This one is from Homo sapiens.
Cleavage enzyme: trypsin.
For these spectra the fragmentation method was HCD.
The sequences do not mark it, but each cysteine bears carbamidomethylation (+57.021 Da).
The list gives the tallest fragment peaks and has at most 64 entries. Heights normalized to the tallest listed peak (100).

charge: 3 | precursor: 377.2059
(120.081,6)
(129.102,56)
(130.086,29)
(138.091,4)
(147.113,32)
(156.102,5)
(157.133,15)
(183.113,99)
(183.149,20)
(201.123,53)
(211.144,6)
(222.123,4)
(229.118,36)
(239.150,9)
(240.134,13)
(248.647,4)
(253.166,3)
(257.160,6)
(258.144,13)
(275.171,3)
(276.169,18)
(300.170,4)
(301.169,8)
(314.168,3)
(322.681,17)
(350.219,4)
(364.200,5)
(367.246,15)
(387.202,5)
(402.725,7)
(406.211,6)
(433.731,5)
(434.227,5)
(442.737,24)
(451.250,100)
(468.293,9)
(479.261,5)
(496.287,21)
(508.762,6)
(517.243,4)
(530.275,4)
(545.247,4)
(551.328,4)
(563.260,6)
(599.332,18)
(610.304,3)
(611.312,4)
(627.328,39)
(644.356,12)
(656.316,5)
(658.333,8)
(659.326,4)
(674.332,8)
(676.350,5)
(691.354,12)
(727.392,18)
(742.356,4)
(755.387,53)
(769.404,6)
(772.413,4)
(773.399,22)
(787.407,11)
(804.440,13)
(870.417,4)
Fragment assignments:
y1 147.113
y2 275.171
y2^2 138.091
y3 406.211
y5 691.354
y6 804.440
y6^2 402.725
y7^2 451.250
y7^3 301.169
y8^2 508.762
b2 229.118
y1-H2O 129.102
y1-NH3 130.086
y2-H2O 257.160
y2-NH3 258.144
y4-H2O 517.243
y5-NH3 674.332
y6-NH3 787.407
y7-NH3^2 442.737
a2 201.123
internal PLR 367.246
internal PLRE 496.287
internal LREM 530.275
internal REMQ 545.247
internal PLREM 627.328
internal PLREMQ 755.387
Likeliest peptide: LDPLREMQK
Confidence in the match: very strong
Molecular formula: C48H84N14O15S
Precursor mass error: -0.2 ppm
Intensity explained: 59%
Protein's organism: Homo sapiens
Precursor neutral mass: 1128.596 Da
Order taken from the database: R5-E6